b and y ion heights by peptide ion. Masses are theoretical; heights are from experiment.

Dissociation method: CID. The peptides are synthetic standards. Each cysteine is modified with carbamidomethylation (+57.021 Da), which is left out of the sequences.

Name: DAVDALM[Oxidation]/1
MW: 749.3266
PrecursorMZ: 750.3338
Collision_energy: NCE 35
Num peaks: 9
279.137 140 y2
286.140 20 b3
350.174 60 y3
401.167 30 b4
465.201 180 y4
472.204 220 b5
564.270 120 y5
585.288 999 b6
635.307 20 y6

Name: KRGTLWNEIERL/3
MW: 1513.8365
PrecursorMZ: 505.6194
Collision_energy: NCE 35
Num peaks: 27
265.668 30 y4++
278.682 30 b5++
285.203 30 b2
288.203 150 y2
342.225 10 b3
371.722 390 b6++
387.211 50 y6++
417.246 679 y3
428.743 350 b7++
443.272 20 b4
480.251 130 y7++
493.264 789 b8++
530.330 999 y4
536.793 20 y8++
549.806 140 b9++
556.357 200 b5
587.317 10 y9++
614.328 80 b10++
615.828 20 y10++
659.372 729 y5
692.378 190 b11++
693.878 160 y11++
742.436 250 b6
773.415 470 y6
856.479 50 b7
959.495 20 y7
985.521 10 b8

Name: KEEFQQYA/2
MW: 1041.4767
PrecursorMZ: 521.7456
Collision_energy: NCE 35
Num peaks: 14
253.118 240 y2
258.145 10 b2
331.661 10 b5++
381.177 110 y3
387.187 60 b3
395.690 80 b6++
477.222 999 b7++
509.235 70 y4
534.256 90 b4
656.304 50 y5
662.314 160 b5
785.346 20 y6
790.373 490 b6
953.436 70 b7

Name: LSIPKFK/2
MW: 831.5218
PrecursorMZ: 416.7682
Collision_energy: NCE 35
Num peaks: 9
201.123 150 b2
294.181 20 y2
314.207 20 b3
316.710 170 y5++
360.226 50 y6++
519.329 999 y4
632.413 310 y5
686.424 30 b6
719.445 160 y6